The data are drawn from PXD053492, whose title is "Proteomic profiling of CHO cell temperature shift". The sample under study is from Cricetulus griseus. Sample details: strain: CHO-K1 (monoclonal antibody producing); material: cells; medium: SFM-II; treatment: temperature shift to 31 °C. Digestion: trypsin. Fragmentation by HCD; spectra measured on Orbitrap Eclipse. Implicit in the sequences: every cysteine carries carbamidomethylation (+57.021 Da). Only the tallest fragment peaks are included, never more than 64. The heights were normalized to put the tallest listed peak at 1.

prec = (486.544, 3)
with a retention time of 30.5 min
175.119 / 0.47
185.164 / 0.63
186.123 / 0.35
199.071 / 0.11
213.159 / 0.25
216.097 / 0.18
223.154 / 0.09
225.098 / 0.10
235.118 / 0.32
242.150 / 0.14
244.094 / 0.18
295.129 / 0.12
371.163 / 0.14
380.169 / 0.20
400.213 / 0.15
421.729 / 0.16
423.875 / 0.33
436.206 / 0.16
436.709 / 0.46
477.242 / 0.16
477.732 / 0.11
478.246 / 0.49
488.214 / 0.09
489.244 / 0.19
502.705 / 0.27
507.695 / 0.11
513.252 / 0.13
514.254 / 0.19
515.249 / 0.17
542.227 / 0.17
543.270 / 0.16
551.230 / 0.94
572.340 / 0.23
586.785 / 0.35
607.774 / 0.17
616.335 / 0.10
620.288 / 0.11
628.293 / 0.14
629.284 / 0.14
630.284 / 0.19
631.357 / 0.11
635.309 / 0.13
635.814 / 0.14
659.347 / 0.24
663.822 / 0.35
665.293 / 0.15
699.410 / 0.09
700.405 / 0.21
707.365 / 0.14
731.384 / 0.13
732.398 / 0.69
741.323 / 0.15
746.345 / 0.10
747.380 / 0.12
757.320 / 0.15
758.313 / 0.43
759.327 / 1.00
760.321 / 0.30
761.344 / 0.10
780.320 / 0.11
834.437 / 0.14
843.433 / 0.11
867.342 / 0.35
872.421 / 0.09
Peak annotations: y1 +R = 175.119, y5 = 620.288, y6 +C = 780.320, y7 +S = 867.342, y8++ +H = 502.705, y9++ +P = 551.230, y10++ +I = 607.774, b2 +NE = 244.094, y9-H2O++ = 542.227, a2 = 216.097, internal EIPH = 477.242
Sequence: NEIPHSCGEVCR
Conf.: 99%
Modifications: only the fixed ones; Bond coverage: 7 of 11; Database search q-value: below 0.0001; Precursor neutral mass: 1456.610 Da; Residues the ladder does not order: N1-E2, G8-C11